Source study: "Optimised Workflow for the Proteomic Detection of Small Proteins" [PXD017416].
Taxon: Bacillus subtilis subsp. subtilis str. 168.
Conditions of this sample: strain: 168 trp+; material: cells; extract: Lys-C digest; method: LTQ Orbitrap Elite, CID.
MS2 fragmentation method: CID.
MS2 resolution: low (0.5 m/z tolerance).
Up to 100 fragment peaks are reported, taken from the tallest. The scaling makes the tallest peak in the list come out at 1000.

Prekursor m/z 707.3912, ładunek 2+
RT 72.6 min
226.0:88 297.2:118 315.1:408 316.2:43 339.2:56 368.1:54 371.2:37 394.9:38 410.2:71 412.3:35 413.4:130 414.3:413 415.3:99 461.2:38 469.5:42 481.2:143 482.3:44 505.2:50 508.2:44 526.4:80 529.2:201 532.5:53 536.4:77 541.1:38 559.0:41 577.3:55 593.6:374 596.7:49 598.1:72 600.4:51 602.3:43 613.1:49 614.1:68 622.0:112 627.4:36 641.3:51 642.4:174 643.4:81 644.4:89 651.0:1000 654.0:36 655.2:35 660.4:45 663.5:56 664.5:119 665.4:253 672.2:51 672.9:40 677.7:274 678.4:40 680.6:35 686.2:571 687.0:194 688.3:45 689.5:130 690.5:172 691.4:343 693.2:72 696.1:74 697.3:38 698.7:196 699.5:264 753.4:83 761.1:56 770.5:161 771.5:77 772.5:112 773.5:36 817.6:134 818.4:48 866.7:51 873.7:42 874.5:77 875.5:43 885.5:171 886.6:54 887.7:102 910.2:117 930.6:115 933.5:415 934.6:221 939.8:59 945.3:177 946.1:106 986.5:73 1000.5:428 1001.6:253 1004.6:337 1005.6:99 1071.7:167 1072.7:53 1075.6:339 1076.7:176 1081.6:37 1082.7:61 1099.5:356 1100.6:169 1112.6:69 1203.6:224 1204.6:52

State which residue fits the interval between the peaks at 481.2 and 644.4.
The gap is 163.2, which matches tyrosine (Y), residue mass 163.1.

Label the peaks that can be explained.
| m/z | ion |
|---|---|
| 315.1 | y3 +PAK |
| 414.3 | y4 +V |
| 529.2 | y5 +D |
| 642.4 | y6 +I |
| 770.5 | y7 +Q |
| 933.5 | y8 +Y |
| 1004.6 | y9 +A |
| 1075.6 | y10 +A |
| 1203.6 | y11 +Q |
| 602.3 | y11^2+ |
| 651.0 | y12^2+ +P |
| 339.2 | b3 +LPQ |
| 410.2 | b4 +A |
| 481.2 | b5 +A |
| 644.4 | b6 +Y |
| 772.5 | b7 +Q |
| 885.5 | b8 +I |
| 1000.5 | b9 +D |
| 1099.5 | b10 +V |
| 297.2 | y3-H2O |
| 753.4 | y7-NH3 |
| 986.5 | y9-H2O |
| 1081.6 | b10-H2O |
| 698.7 | parent-H2O^2+ |
| 415.3 | y4 isotope |
| 482.3 | b5 isotope |
| 643.4 | y6 isotope |
| 771.5 | y7 isotope |
| 773.5 | b7 isotope |
| 886.6 | b8 isotope |
| 934.6 | y8 isotope |
| 1001.6 | b9 isotope |
| 1005.6 | y9 isotope |
| 1076.7 | y10 isotope |
| 1100.6 | b10 isotope |
| 1204.6 | y11 isotope |

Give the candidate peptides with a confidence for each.
#1 LPQAAYQIDVPAK (prob. 99%)